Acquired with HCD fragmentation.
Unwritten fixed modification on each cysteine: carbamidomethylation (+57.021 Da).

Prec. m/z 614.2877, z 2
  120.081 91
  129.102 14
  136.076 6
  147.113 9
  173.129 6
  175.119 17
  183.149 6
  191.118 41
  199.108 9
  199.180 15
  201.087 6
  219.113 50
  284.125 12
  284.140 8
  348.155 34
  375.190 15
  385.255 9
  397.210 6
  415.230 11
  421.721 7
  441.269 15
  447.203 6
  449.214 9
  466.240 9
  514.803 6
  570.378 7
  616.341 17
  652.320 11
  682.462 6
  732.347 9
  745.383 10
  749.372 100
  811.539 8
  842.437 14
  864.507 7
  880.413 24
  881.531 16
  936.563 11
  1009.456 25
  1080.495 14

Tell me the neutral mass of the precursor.
1226.561 Da; that is (m/z − 1.00728) times 2.

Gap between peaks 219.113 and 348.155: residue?
Here the gap is 129.042, a match for glutamate (E) with its residue mass of 129.043.

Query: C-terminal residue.
Arginine, R.

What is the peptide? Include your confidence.
FAEMPWYQR (near certain, 99%)

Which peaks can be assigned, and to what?
y_5 = 749.372 | immonium F = 120.081 | b_2 = 219.113 | a_2 = 191.118 | b_3 = 348.155 | y_7 = 1009.456 | y_6 = 880.413 | y_1 = 175.119 | y_5²⁺ = 375.190 | y_8 = 1080.495 | y_4 = 652.320 | y_3 = 466.240 | y_3-NH3 = 449.214 | y_5-NH3 = 732.347 | internal PW = 284.140 | internal PWY = 447.203 | internal AE = 201.087 | immonium Y = 136.076

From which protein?
Regulator of microtubule dynamics protein 1 (RMDN1, Q96DB5), residues 218 to 226.